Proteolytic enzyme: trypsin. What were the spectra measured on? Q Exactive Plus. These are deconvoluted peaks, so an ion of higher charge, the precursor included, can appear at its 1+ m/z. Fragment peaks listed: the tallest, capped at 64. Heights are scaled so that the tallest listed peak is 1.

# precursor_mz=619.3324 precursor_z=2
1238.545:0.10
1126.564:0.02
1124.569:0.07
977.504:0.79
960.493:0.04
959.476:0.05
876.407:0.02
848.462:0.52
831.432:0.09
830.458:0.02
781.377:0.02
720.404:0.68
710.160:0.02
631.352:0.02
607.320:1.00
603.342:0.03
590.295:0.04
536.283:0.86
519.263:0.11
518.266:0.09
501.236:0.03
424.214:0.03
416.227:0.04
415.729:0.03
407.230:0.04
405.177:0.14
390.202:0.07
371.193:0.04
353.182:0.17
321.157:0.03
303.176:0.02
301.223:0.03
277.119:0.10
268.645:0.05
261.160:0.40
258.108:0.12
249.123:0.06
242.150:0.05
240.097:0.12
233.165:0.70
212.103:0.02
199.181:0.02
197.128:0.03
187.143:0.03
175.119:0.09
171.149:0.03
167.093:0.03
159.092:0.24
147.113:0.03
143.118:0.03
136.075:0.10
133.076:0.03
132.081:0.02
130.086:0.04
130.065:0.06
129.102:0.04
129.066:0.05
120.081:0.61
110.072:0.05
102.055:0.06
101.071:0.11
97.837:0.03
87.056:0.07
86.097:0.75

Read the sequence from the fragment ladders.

A neutral mass of 1236.650 Da follows from the precursor at m/z 619.3324 with charge 2+.

We read the y series from the C-terminus, starting from water plus a proton (19.018):
y1 175.119: +156.101 = R
y? 536.283: +361.164 = a stretch that the mass alone does not identify
y? 607.320: +71.037 = A
y? 720.404: +113.084 = L/I
y? 848.462: +128.058 = Q
y? 977.504: +129.042 = E
y? 1124.569: +147.065 = F
From the final y ion to the whole peptide (MH+): 113.09 = L/I

b ions, from the N-terminus, starting at a proton (1.007):
b2 261.160: +260.153 = a mass that would fit F + L/I
b3 390.202: +129.042 = E
b4 518.266: +128.064 = Q

Combined: LFEQLA(361.164 Da)R. These steps give only the mass of each gap. L is written for L/I.

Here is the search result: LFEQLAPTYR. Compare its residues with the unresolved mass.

361.164 = PTY (calculated 361.164)
Whole peptide: calculated 1236.650 Da, measured 1236.650.

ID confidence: firm
Ions assigned:
imm. L/I 86.097
imm. Q 101.071
imm. E 102.055
imm. F 120.081
imm. Y 136.075
y1 175.119
a2 233.165
internal EQ-18 240.097
internal QL 242.150
internal FE-28 249.123
internal EQ 258.108
b2 261.160
internal FE 277.119
y2-17 321.157
internal EQL-18 353.182
internal EQL 371.193
b3 390.202
internal FEQ 405.177
y7-18(2+) 415.729
b4-17 501.236
b4 518.266
y4 536.283
y5-17 590.295
y5 607.320
y6 720.404
y7-18 830.458
y7-17 831.432
y7 848.462
y8 977.504
y9 1124.569